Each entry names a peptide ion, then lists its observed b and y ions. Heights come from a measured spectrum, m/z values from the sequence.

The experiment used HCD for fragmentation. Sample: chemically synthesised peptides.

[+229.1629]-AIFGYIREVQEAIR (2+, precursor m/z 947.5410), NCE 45
301.207 (100%) [b1+], 175.119 (68%) [y1+], 781.445 (44%) [b5+], 414.291 (41%) [b2+], 618.381 (38%) [b4+], 359.240 (22%) [y3+], 561.360 (19%) [b3+], 894.529 (18%) [b6+]
715.410 (13%) [y6+], 844.452 (7%) [y7+], 768.425 (6%) [b11++], 288.203 (5%) [y2+], 488.283 (5%) [y4+], 616.341 (4%) [y5+], 703.903 (4%) [b10++], 525.819 (3%) [b7++]
1050.630 (3%) [b7+], 1535.842 (3%) [b11+], 1719.963 (3%) [b13+]

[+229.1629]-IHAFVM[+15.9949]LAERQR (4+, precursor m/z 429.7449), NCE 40
343.254 (100%) [b1+], 240.660 (72%) [b2++], 480.313 (64%) [b2+], 551.350 (26%) [b3+], 175.119 (21%) [y1+], 276.179 (18%) [b3++], 230.143 (13%) [y3++], 386.725 (12%) [y6++]
330.183 (11%) [y5++], 303.178 (10%) [y2+], 349.713 (9%) [b4++], 698.419 (6%) [b4+], 399.247 (5%) [b5++], 659.358 (5%) [y5+], 459.279 (4%) [y3+], 460.243 (3%) [y7++]
772.442 (3%) [y6+], 294.664 (2%) [y4++], 509.777 (2%) [y8++], 588.321 (2%) [y4+], 472.765 (1%) [b6++], 583.311 (1%) [y9++], 797.487 (1%) [b5+]

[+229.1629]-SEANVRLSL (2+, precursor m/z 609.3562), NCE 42
631.325 (100%) [b4+], 443.751 (46%) [b6++], 517.282 (43%) [b3+], 446.245 (40%) [b2+], 219.134 (25%) [y2+], 730.393 (24%) [b5+], 317.202 (18%) [b1+], 772.468 (17%) [y7+]
543.809 (11%) [b8++], 132.102 (10%) [y1+], 488.319 (7%) [y4+], 500.293 (5%) [b7++], 587.388 (5%) [y5+], 901.510 (5%) [y8+], 701.430 (3%) [y6+], 332.218 (2%) [y3+]

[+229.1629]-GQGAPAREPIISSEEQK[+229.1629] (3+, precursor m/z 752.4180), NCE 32
1049.568 (100%) [y7+], 498.775 (35%) [b8++], 936.484 (28%) [y6+], 543.309 (25%) [b4+], 747.417 (23%) [b13++], 504.334 (21%) [y2+], 876.460 (20%) [b15++], 434.254 (18%) [b7++]
633.377 (17%) [y3+], 1259.704 (17%) [y9+], 811.939 (16%) [b14++], 376.276 (15%) [y1+], 660.385 (15%) [b11++], 603.843 (13%) [b10++], 849.452 (13%) [y5+], 921.002 (13%) [y15++]
856.973 (11%) [y13++], 703.901 (9%) [b12++], 415.250 (8%) [b2+], 762.419 (8%) [y4+], 940.489 (8%) [b16++], 287.192 (6%) [b1+], 985.031 (5%) [y16++], 472.272 (4%) [b3+]
630.356 (4%) [y9++], 711.399 (4%) [b6+], 892.491 (4%) [y14++], 547.301 (3%) [b9++], 1388.747 (3%) [y10+], 525.287 (2%) [y7++], 996.542 (2%) [b8+], 1162.652 (2%) [y8+]
1206.679 (2%) [b10+], 1319.763 (2%) [b11+], 468.745 (1%) [y6++], 772.928 (1%) [y11++], 1622.870 (1%) [b14+]

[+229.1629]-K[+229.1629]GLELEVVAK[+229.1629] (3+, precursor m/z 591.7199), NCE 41
564.855 (100%) [b6++], 443.792 (85%) [b4++], 447.313 (59%) [y2+], 376.276 (44%) [y1+], 565.355 (44%) [y8++], 546.381 (39%) [y3+], 500.334 (32%) [b5++], 444.292 (26%) [y6++]
614.389 (25%) [b7++], 645.450 (20%) [y4+], 379.270 (17%) [b3++], 322.728 (12%) [b2++], 774.492 (11%) [y5+], 1128.703 (11%) [b6+], 886.576 (10%) [b4+], 887.576 (9%) [y6+]
587.428 (7%) [b1+], 663.924 (7%) [b8++], 1129.703 (6%) [y8+], 294.218 (5%) [b1++], 999.660 (5%) [b5+], 644.450 (4%) [b2+], 757.534 (4%) [b3+], 1227.771 (4%) [b7+]
1186.724 (3%) [y9+], 323.228 (2%) [y4++], 699.442 (2%) [b9++], 1016.619 (2%) [y7+], 1326.840 (2%) [b8+]

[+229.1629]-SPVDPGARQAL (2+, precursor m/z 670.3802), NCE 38
712.410 (100%) [y7+], 628.350 (77%) [b4+], 317.202 (26%) [b1+], 513.323 (4%) [b3+], 1023.558 (4%) [y10+], 505.285 (3%) [b8++], 782.425 (1%) [b6+], 853.462 (1%) [b7+]

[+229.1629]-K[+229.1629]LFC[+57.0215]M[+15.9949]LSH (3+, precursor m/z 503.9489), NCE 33
156.077 (100%) [y1+], 504.309 (66%) [b4++], 577.827 (33%) [b5++], 243.109 (25%) [y2+], 424.294 (19%) [b3++], 634.369 (15%) [b6++], 677.885 (13%) [b7++], 350.760 (7%) [b2++]
294.218 (6%) [b1++], 356.193 (2%) [y3+], 587.428 (1%) [b1+], 700.512 (1%) [b2+], 847.581 (1%) [b3+]

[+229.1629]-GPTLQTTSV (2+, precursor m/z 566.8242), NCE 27
726.435 (100%) [b5+], 205.118 (79%) [y2+], 598.376 (57%) [b4+], 928.530 (56%) [b7+], 827.482 (51%) [b6+], 485.292 (26%) [b3+], 306.166 (19%) [y3+], 407.214 (8%) [y4+]
118.086 (4%) [y1+]

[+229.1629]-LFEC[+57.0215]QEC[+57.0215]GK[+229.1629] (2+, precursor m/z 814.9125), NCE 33
343.254 (100%) [b1+], 376.276 (96%) [y1+], 593.328 (75%) [y3+], 619.365 (74%) [b3+], 1286.571 (62%) [y8+], 490.323 (59%) [b2+], 1010.460 (59%) [y6+], 722.370 (47%) [y4+]
1139.502 (46%) [y7+], 433.297 (38%) [y2+], 1036.497 (32%) [b6+], 907.455 (23%) [b5+], 779.396 (21%) [b4+], 850.429 (21%) [y5+], 1253.549 (18%) [b8+]

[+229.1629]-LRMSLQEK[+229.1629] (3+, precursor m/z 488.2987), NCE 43
376.276 (100%) [y1+], 505.318 (70%) [y2+], 343.254 (53%) [b1+], 250.181 (43%) [b2++], 633.377 (38%) [y3+], 479.789 (20%) [b6++], 359.218 (18%) [b4++], 830.512 (18%) [b5+]
499.355 (13%) [b2+], 833.493 (13%) [y5+], 253.163 (12%) [y2++], 717.428 (12%) [b4+], 630.396 (8%) [b3+], 746.461 (8%) [y4+], 958.571 (8%) [b6+], 964.534 (8%) [y6+]
315.702 (7%) [b3++], 415.760 (7%) [b5++], 544.310 (7%) [b7++], 1087.613 (7%) [b7+], 560.821 (2%) [y7++]